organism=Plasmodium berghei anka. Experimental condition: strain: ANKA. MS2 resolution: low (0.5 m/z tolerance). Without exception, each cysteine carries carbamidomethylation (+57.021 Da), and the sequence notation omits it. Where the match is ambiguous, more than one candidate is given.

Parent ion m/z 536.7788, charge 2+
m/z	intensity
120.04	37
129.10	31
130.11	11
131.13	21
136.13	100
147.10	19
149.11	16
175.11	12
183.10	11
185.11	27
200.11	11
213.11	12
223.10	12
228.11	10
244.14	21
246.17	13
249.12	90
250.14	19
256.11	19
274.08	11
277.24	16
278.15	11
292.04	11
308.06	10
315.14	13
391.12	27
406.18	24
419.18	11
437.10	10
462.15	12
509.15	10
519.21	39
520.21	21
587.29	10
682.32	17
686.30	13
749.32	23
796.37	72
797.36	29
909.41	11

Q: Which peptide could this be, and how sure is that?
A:
- YINYLCVK, 99%

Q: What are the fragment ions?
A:
- y1-H2O, 129.10
- y1, 147.10
- y2-H2O, 228.11
- y2, 246.17
- a2, 249.12
- b2, 277.24
- b3, 391.12
- y3, 406.18
- y4, 519.21
- y5, 682.32
- y6, 796.37
- y6 isotope, 797.36
- y7, 909.41

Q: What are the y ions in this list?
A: y1, y2, y3, y4, y5, y6 and y7.

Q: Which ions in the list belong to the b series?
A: b2 and b3.